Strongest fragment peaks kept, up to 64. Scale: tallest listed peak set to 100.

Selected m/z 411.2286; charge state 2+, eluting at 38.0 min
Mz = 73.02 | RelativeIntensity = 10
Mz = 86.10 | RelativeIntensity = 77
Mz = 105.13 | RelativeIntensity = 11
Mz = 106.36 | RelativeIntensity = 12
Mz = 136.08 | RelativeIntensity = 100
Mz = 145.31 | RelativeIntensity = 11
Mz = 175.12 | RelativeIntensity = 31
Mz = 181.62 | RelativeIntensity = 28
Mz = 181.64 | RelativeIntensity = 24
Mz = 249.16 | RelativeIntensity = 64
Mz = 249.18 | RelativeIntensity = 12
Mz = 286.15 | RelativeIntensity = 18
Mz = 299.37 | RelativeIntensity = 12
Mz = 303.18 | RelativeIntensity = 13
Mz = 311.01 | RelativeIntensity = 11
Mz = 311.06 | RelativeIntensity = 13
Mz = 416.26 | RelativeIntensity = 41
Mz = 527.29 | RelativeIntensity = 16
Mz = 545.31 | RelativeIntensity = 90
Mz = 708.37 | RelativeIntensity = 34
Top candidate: LYELGAR
Est. probability: 99%
PTMs: none | Elemental formula: C37H60N10O11 | Matched intensity: 77% | Bonds covered: 5 of 6 | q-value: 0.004 | Precursor neutral mass: 820.443 Da | Residues whose order the peaks leave open: G5-A6
Peaks accounted for:
  175.12 y1
  303.18 y3
  416.26 y4
  545.31 y5
  708.37 y6
  286.15 y3-NH3
  527.29 y5-H2O
  249.16 a2
  86.10 immonium L/I
  136.08 immonium Y

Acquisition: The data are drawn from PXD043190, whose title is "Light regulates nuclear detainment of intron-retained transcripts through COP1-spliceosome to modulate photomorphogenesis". The sample material stems from Arabidopsis thaliana. The digest was prepared with trypsin. Precursors were fragmented using HCD; instrument: Orbitrap Fusion.